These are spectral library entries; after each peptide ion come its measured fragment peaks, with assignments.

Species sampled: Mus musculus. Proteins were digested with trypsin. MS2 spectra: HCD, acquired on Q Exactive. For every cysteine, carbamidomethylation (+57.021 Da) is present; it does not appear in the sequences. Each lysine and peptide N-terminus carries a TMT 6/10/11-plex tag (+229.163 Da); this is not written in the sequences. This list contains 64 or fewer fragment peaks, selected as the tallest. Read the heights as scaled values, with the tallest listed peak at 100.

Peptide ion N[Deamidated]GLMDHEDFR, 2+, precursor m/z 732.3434
(103.055 1%), (110.072 16%) [immonium H], (112.087 3%) [immonium R-NH3], (115.087 3%), (116.071 3%),
(120.081 11%) [immonium F], (136.076 1%), (157.109 2%) [y1-H2O], (158.093 9%) [y1-NH3], (158.118 1%),
(173.150 2%), (175.119 27%) [y1], (175.156 2%), (176.160 3%), (186.153 3%),
(188.160 5%), (190.098 9%), (225.098 1%) [int(DH-CO)], (230.170 29%) [intact tag], (239.114 1%) [int(HE-CO)],
(247.196 2%), (248.181 17%), (249.099 2%) [int(HE-H2O)], (253.093 2%) [int(DH)], (262.155 2%),
(263.139 1%), (267.109 5%) [int(HE)], (273.212 26%), (287.150 3%), (304.177 2%) [y2-H2O],
(305.161 11%) [y2-NH3], (322.188 100%) [y2], (344.194 3%), (345.197 74%) [b1], (359.212 2%),
(364.125 3%) [int(DHE-H2O)], (376.276 3%), (382.136 5%) [int(DHE)], (402.219 3%) [b2], (435.720 2%),
(437.215 4%) [y3], (449.720 3%) [b6²⁺], (487.308 5%) [a3], (497.163 2%) [int(DHED)], (514.241 3%) [b7²⁺],
(515.303 6%) [b3], (531.262 2%), (554.239 2%), (566.257 1%) [y4], (571.752 6%) [b8²⁺],
(618.348 2%) [a4], (646.344 5%) [b4], (680.856 2%), (686.288 2%) [y5-NH3], (689.386 2%),
(703.316 28%) [y5], (716.367 3%), (749.415 1%), (761.370 21%) [b5], (798.309 3%),
(898.426 2%) [b6], (1119.491 8%) [y9], (1142.500 4%) [b8]
Estimated confidence: 99%

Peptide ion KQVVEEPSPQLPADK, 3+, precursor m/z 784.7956
(101.071 2%) [immonium Q], (110.072 7%), (115.087 10%), (136.076 2%), (141.102 6%) [int(PA-CO)],
(157.097 4%) [int(PS-CO)], (167.081 2%) [int(PS-H2O)], (169.098 2%) [int(PA)], (175.119 6%), (176.159 2%),
(185.092 4%) [int(PS)], (188.160 4%), (198.124 5%) [int(PQ-CO)], (226.119 43%) [int(PQ)], (230.170 50%) [intact tag],
(248.181 6%), (294.217 2%) [b1²⁺], (330.200 11%) [y4²⁺], (339.203 9%) [int(PQL)], (344.250 5%),
(358.247 16%) [b2²⁺], (376.251 2%), (376.276 64%) [y1], (388.918 2%), (393.784 16%),
(407.782 19%) [b3²⁺], (410.204 5%) [int(PSPQ)], (443.318 7%), (456.818 2%), (457.316 18%) [b4²⁺],
(491.303 17%) [y2], (502.265 2%), (507.841 7%), (521.339 2%), (521.837 30%) [b5²⁺],
(562.339 12%) [y3], (572.360 11%), (586.358 30%) [b6²⁺], (587.428 9%) [b1], (634.885 14%) [b7²⁺],
(659.392 100%) [y4], (664.400 2%), (664.906 3%), (669.393 6%) [b8-H2O²⁺], (678.399 11%) [b8²⁺],
(711.925 2%), (715.486 7%) [b2], (735.438 3%), (735.940 4%), (764.396 2%),
(772.476 9%) [y5], (777.463 3%), (786.558 2%) [a3], (790.952 6%) [b10²⁺], (814.556 8%) [b3],
(885.545 2%), (887.544 2%), (913.621 11%) [b4], (997.583 7%) [y7], (1014.670 2%) [a5],
(1042.670 12%) [b5], (1171.708 12%) [b6], (1181.668 2%) [y9], (1355.796 2%) [b8]
Estimated confidence: 99%

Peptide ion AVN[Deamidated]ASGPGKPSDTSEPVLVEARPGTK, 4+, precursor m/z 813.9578
(110.072 10%), (169.134 8%) [int(PV-CO)], (175.119 11%), (186.153 5%), (188.160 9%),
(197.129 6%) [int(PV)], (211.119 6%), (230.170 100%) [intact tag], (273.213 14%) [a1], (301.208 34%) [b1],
(310.213 5%) [int(PVL)], (313.244 5%), (315.260 6%), (316.203 5%) [y4²⁺], (331.218 7%),
(343.254 8%), (359.213 16%), (372.281 8%) [a2], (376.276 10%) [y1], (400.276 27%) [b2],
(418.286 7%), (429.772 40%) [y6²⁺], (471.315 5%), (477.323 6%) [y2], (515.303 99%) [b3],
(518.257 7%), (555.298 4%), (586.340 6%) [b4], (607.370 9%), (621.367 29%) [b9²⁺],
(631.398 42%) [y4], (673.375 7%) [b5], (698.430 21%) [y11²⁺], (698.932 21%) [y11²⁺ isotope], (706.421 7%),
(716.891 4%), (727.428 13%), (730.390 6%) [b6], (770.922 12%) [b12²⁺], (779.760 6%),
(788.419 7%), (809.699 6%) [precursor-NH3⁴⁺], (809.956 4%) [precursor-NH3⁴⁺ isotope], (842.467 6%), (856.992 17%) [y14²⁺],
(858.535 5%) [y6], (861.153 6%), (875.478 5%), (889.828 4%) [y22³⁺], (901.492 6%),
(913.508 22%) [y23³⁺], (929.486 14%) [b15²⁺], (951.853 8%) [y24³⁺], (985.535 6%), (1006.547 26%) [y17²⁺],
(1008.889 5%), (1026.547 8%), (1027.547 10%) [b17²⁺], (1027.899 4%), (1032.565 9%),
(1084.591 4%), (1270.679 12%), (1291.695 4%), (1395.861 9%) [y11]
Estimated confidence: 99%

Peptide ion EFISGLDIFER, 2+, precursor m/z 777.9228
(103.055 3%), (112.087 5%) [immonium R-NH3], (115.087 4%), (116.071 11%), (120.081 36%) [immonium F],
(143.118 3%), (154.061 4%), (158.092 12%) [y1-NH3], (172.072 4%), (173.150 8%),
(175.119 77%) [y1], (176.160 3%), (186.153 11%), (188.160 6%), (201.124 4%) [int(IS)],
(226.119 4%), (229.119 4%) [int(LD)], (230.170 70%) [intact tag], (233.165 10%) [int(FI-CO)], (249.124 9%) [int(FE-CO)],
(252.098 4%), (258.145 3%) [int(ISG)], (261.160 4%) [int(FI)], (269.125 12%), (277.118 11%) [int(FE)],
(286.140 4%) [int(GLD)], (287.134 8%) [y2-NH3], (304.162 5%) [y2], (331.218 38%) [a1], (359.213 71%) [b1],
(373.171 11%) [int(SGLD)], (416.193 6%), (434.203 12%) [y3-NH3], (451.231 8%) [y3], (478.286 19%) [a2],
(506.282 58%) [b2], (564.314 100%) [y4], (591.370 13%) [a3], (619.366 31%) [b3], (633.326 3%),
(662.316 4%) [y5-NH3], (678.401 3%) [a4], (679.341 5%) [y5], (688.387 3%) [b4-H2O], (706.397 15%) [b4],
(745.408 5%) [b5-H2O], (745.899 4%), (763.419 20%) [b5], (848.510 5%) [a6], (849.438 4%),
(876.504 9%) [b6], (936.479 16%) [y8], (973.522 4%) [b7-H2O], (991.530 65%) [b7], (1049.562 8%) [y9],
(1104.615 8%) [b8], (1196.634 12%) [y10], (1325.675 3%), (1380.702 3%), (1382.693 5%),
(1396.700 3%), (1397.712 9%), (1399.717 14%), (1400.720 26%)
Estimated confidence: 99%